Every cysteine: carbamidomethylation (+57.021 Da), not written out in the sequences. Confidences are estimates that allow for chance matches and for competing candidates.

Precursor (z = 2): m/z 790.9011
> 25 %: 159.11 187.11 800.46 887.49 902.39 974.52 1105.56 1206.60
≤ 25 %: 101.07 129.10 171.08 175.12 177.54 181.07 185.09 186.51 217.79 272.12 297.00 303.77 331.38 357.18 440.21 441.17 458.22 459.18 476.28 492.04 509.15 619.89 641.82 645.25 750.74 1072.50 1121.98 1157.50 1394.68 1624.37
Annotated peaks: imm(Q) (101.07), a2 (159.11), y1 (175.12), int SP (185.09), b2 (187.11), int SSP (272.12), b4-H2O (357.18), b5-H2O (458.22), y4 (476.28), y7 (800.46), y8 (887.49), y9 (974.52), y10 (1105.56), y11 (1206.60), y13 (1394.68)
Top candidate: SVSTTMSSPQVTVTR (confident, 99%)
Mods: none | Monoisotopic mass: 1579.7876 Da | Share of listed intensity explained: 65% | Bonds covered: 8 of 14 | Protein match: Major antigen-like (LOC116302485, A0A6P8ILG1)

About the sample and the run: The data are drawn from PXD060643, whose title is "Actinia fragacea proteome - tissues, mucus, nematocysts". The biological source of the sample is Actinia fragacea. Experimental condition: extract: SDT buffer protein extract, trypsin digest. Digestion: trypsin. The instrument was Q Exactive HF, and the fragmentation method was HCD.